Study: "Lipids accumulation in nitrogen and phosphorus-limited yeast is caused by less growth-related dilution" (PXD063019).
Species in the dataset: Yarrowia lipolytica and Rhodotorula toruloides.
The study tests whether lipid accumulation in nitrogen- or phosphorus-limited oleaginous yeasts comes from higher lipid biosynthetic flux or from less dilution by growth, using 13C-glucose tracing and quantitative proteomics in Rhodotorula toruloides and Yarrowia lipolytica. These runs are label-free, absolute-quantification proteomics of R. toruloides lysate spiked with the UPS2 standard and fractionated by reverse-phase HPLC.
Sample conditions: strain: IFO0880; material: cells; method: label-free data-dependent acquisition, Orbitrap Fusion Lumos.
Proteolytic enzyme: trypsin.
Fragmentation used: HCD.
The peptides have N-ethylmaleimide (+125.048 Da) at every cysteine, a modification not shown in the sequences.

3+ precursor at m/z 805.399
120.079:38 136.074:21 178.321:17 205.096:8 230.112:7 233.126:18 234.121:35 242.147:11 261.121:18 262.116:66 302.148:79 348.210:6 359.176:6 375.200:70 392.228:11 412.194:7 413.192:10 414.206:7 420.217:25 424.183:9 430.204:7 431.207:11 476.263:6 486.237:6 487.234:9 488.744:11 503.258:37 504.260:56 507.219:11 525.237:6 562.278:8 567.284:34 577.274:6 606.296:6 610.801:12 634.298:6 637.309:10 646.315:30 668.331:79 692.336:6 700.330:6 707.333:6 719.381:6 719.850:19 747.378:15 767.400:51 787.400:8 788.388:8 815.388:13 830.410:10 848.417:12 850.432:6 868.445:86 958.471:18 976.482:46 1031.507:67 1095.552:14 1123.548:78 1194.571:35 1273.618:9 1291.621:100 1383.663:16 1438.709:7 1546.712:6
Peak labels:
420.22	y4
567.28	y5 +F
668.33	y6 +T
767.40	y7 +V
868.45	y8 +T
1031.51	y9 +Y
1194.57	y10 +Y
1291.62	y11 +P
646.32	y11(2+)
719.85	y12(2+) +F
577.27	b4
634.30	b5 +G
747.38	b6 +L
848.42	b7 +T
976.48	b8 +Q
488.74	b8(2+)
1123.55	b9 +F
562.28	b9(2+)
610.80	b10(2+) +P
1383.66	b11 +Y
692.34	b11(2+)
1546.71	b12 +Y
375.20	y7-H2O(2+)
850.43	y8-H2O
1273.62	y11-H2O
637.31	y11-H2O(2+)
830.41	b7-H2O
958.47	b8-H2O
815.39	b13-H2O(2+)
606.30	a5
719.38	a6
1095.55	a9
205.10	int(FG)
230.11	int(TQ)
233.13	int(PY-CO)
261.12	int(PY)
424.18	int(PYY)
120.08	immonium F
136.07	immonium Y
Leading candidate: LYHYGLTQFPYYTVTFGTSR
Estimated confidence: secure
Modifications: none
Chemical formula: C116H160N26O31
Calculated mass: 2413.1743 Da
Intensity explained: 70%
Precursor neutral mass: 2413.175 Da
Peptide ends: one end was not made by the enzyme
Stretches of unproven order: L1-Y4, G17-R20